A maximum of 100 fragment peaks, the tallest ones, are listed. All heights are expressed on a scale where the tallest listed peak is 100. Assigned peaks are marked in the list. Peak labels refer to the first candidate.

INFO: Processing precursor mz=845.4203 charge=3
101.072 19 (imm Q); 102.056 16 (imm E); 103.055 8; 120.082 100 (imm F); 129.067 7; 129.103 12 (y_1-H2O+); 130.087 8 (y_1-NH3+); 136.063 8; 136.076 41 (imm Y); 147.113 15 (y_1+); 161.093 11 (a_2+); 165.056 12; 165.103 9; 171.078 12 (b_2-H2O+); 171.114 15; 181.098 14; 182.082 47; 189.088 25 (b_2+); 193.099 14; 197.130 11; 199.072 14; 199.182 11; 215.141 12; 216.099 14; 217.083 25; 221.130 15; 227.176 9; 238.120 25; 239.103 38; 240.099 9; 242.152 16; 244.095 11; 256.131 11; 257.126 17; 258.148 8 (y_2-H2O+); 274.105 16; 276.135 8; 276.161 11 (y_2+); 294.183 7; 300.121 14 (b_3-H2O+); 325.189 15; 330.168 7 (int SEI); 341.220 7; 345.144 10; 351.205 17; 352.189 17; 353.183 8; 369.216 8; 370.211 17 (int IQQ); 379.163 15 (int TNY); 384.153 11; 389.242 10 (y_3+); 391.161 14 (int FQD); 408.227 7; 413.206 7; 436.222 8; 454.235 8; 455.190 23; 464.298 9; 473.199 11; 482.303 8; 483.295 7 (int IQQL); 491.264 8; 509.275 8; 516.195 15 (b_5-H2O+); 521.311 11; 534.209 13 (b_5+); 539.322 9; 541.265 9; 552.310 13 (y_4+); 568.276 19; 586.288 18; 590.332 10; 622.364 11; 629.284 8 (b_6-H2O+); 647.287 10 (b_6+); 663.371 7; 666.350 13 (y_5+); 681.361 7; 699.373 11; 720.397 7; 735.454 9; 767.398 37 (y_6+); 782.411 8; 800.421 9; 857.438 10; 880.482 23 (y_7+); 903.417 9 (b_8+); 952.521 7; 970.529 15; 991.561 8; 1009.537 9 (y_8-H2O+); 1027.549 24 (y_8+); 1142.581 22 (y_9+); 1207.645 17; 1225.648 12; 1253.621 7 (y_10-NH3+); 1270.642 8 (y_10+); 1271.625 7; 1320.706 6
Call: TSESEIQQLTFQDFITNYIEK
Certainty: 99%
Precursor mass error: +6.6 ppm
Bonds covered: 14 of 20
Taxon: Candida albicans
Residues whose order the peaks leave open: T1-S2, E3-E5, L9-F11

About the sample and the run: The sample derives from Candida albicans. Sample conditions: material: isolated mitochondria; extract: FASP trypsin digest. Peptides were generated by digestion with trypsin. For these measurements the instrument was LTQ Orbitrap Elite and fragmentation was done by HCD.